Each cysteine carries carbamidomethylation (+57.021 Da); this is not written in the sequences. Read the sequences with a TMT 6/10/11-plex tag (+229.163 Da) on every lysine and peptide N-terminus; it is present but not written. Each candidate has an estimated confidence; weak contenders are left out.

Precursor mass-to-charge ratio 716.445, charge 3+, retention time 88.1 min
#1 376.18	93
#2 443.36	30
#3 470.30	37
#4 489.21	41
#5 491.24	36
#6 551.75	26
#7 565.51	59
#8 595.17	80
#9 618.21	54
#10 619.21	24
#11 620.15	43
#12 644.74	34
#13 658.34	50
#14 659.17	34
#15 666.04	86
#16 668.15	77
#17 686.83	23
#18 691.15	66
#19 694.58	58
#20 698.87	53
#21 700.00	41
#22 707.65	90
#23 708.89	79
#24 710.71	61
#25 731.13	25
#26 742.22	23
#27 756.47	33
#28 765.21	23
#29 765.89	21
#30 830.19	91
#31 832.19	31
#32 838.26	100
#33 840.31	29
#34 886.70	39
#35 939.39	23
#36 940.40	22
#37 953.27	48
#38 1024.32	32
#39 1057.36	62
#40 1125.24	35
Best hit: KLNAPFWTIELK
Posterior probability: 99%
Lower-ranked matches: none
Molecular formula: C95[13C]12H170N19[15N]3O23 | Calculated monoisotopic mass: 2146.3123 Da | Explained intensity: 32% | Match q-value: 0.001 | Protein: Multiple epidermal growth factor-like domains protein 9 (Megf9, Q8BH27) | Protein positions: 543-554 | Species: Mus musculus | Precursor neutral mass: 2146.313 Da | Order not fixed by the main ion series: K1-A4, P5-F6
Peak annotations: 376.18 y1; 443.36 b4 2+; 489.21 y2; 565.51 b6 2+; 618.21 y3; 619.21 y3 iso1; 658.34 b7 2+; 710.71 p-H2O 3+; 731.13 y4; 765.21 b9 2+; 830.19 b10 2+; 832.19 y5; 886.70 b11 2+

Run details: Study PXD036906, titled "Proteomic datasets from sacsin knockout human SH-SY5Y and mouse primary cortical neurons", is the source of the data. The sample was prepared from Mus musculus. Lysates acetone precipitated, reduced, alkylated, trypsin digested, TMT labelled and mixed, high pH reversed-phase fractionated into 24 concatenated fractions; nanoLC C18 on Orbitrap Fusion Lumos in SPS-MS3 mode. The digestion used trypsin. Frag. method: CID. Fragment tolerance: 0.5 m/z.